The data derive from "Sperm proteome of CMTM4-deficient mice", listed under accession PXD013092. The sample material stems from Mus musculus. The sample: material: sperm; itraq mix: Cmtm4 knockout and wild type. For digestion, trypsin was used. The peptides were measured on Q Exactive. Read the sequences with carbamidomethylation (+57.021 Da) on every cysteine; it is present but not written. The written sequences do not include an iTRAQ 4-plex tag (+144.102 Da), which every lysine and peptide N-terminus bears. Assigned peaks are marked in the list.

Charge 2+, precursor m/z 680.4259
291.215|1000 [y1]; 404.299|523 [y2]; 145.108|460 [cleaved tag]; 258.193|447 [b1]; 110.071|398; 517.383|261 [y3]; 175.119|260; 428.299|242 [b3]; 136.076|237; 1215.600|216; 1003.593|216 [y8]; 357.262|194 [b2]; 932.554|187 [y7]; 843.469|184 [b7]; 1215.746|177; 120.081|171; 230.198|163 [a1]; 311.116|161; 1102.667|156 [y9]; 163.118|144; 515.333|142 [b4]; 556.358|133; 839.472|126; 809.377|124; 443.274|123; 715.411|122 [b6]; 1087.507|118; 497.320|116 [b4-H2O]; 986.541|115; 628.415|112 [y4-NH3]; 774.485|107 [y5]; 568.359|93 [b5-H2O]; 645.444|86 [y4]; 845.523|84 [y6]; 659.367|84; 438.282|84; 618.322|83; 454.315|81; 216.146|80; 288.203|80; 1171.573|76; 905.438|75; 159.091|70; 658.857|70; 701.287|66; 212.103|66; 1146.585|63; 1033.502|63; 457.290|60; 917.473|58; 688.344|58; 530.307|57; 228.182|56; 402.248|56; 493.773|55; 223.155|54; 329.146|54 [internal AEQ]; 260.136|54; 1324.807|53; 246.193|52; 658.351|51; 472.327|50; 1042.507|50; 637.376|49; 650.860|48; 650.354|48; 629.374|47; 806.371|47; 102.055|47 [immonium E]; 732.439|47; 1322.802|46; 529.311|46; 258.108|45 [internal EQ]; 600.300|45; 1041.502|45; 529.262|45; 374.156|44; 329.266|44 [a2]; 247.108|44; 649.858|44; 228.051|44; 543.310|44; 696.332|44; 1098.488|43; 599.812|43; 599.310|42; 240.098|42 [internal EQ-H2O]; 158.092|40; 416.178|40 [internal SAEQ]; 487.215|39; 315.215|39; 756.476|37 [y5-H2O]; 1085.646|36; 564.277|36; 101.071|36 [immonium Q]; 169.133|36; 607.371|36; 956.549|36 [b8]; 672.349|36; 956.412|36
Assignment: LVASAEQLLK [secure, 99%]
Monoisotopic mass: 1358.8377 Da
Precursor error: -0.3 ppm
Matched intensity: 49%
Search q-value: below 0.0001
Measured neutral mass: 1358.837 Da
Order not shown by the fragments: none